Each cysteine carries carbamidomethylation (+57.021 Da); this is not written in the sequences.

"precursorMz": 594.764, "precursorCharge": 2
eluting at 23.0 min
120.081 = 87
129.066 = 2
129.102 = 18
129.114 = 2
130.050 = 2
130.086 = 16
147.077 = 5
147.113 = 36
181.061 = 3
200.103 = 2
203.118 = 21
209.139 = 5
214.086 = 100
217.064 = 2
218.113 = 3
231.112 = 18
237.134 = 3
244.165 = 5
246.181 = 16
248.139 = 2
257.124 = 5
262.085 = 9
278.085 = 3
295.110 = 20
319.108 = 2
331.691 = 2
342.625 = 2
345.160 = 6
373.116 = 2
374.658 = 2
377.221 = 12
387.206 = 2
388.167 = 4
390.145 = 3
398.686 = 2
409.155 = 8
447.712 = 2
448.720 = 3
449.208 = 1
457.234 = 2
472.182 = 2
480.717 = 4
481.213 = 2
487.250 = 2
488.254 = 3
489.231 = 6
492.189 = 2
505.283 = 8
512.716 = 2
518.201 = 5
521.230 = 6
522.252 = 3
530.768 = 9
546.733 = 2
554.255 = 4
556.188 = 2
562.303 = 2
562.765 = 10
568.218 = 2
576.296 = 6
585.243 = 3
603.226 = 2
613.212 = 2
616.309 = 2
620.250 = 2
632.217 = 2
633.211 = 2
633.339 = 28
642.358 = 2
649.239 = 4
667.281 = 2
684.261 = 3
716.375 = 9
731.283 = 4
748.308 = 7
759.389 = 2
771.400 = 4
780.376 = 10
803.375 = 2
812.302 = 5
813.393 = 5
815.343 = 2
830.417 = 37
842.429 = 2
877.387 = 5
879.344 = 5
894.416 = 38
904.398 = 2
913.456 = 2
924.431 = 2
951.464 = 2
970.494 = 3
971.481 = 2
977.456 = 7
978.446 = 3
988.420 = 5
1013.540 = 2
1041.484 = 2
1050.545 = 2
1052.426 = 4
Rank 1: FM[+15.9949]NM[+15.9949]GAQMVK
Conf.: 0.99
Mods: oxidation on M2 and oxidation on M4
Formula: C49H81N13O15S3
Monoisotopic mass: 1187.5137 Da
Intensity explained: 61%
Cleavages seen: 9 of 9
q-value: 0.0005
Protein match: Chaperonin GroEL (groEL, Q5ZXP3)
Residues: 65-74
Organism: Legionella pneumophila
Measured neutral mass: 1187.513 Da
Peak labels:
imm F: 120.081
y8: 894.416
y8-CH4SO: 830.417
y1: 147.113
y6: 633.339
b2: 295.110
y1-H2O: 129.102
b2-CH4SO: 231.112
y1-NH3: 130.086
y2: 246.181
y3: 377.221
y7: 780.376
precursor-CH4SO++: 562.765
y7-CH4SO: 716.375
internal-M[+15.9949]N: 262.085
b3: 409.155
y4: 505.283
b7-CH4SO: 748.308
y9-CH4SO: 977.456
y9-CH4SO++: 489.231
y9++: 521.230
y8-NH3: 877.387
b8-CH4SO: 879.344
internal-GAQ: 257.124
b7: 812.302
internal-GAQM: 388.167
y4-NH3: 488.254
internal-NM[+15.9949]GA: 390.145
internal-NM[+15.9949]G: 319.108
internal-AQ: 200.103
b4: 556.188
b6-CH4SO: 620.250
y8++: 447.712
y9-NH3++: 512.716
b4-CH4SO: 492.189
y6-NH3: 616.309
b5: 613.212
internal-GA: 129.066

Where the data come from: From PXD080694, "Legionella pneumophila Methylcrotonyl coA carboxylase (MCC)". Species listed for the study: Legionella pneumophila subsp. pneumophila and Legionella pneumophila subsp. pneumophila str. Philadelphia 1. StrepXT affinity purification, SDS-PAGE, gel band excision, digestion, LC-MS/MS on Orbitrap Exploris 240. The sample: strain: Philadelphia 1 (ATCC 33152); extract: StrepXT affinity purification, SDS-PAGE gel band. The digesting enzyme was trypsin. Analysis was carried out on Orbitrap Exploris 240.